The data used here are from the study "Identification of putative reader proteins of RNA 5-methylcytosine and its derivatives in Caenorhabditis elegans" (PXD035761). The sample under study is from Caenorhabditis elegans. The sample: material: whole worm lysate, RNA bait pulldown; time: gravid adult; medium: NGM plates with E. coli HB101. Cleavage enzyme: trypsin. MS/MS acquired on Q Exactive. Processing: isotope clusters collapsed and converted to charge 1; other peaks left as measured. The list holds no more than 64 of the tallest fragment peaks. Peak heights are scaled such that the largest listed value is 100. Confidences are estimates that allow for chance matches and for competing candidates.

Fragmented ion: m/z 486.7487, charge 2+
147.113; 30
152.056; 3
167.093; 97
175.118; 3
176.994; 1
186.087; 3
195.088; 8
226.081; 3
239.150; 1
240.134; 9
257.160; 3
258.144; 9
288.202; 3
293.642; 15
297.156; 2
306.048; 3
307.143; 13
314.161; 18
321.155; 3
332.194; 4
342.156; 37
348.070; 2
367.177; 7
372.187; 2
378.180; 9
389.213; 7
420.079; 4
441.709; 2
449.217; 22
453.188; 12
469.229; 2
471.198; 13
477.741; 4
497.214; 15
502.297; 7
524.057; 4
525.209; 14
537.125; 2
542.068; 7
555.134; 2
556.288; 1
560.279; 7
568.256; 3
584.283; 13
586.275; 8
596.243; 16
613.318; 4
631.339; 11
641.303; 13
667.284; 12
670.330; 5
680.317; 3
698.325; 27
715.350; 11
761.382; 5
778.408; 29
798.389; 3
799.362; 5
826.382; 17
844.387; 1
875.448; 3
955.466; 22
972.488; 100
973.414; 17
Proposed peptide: H[Carbamidomethyl]FELGGQK 0.85 or anything else 0.15
Modified residues: carbamidomethylation on H1 | Chemical formula: C43H65N13O13 | Calculated mass: 971.4825 Da | Explained intensity: 64% | Bond coverage: 7 of 7 | Source protein: Large ribosomal subunit protein eL42 (rpl-36A, P48166) | Location: 89-96 | Protein's organism: Caenorhabditis elegans | Measured neutral mass: 971.483 Da | Order not shown by the fragments: none
Peaks accounted for: 147.11 [y1]; 332.19 [y3]; 389.21 [y4]; 502.30 [y5]; 631.34 [y6]; 778.41 [y7]; 342.16 [b2]; 471.20 [b3]; 584.28 [b4]; 641.30 [b5]; 321.16 [b5++]; 698.33 [b6]; 826.38 [b7]; 257.16 [y2-H2O]; 258.14 [y2-NH3]; 372.19 [y4-NH3]; 761.38 [y7-NH3]; 453.19 [b3-H2O]; 680.32 [b6-H2O]; 167.09 [a1]; 314.16 [a2]; 556.29 [a4]; 670.33 [a6]; 798.39 [a7]; 477.74 [prec-H2O++]; 972.49 [prec]; 186.09 [int GQ]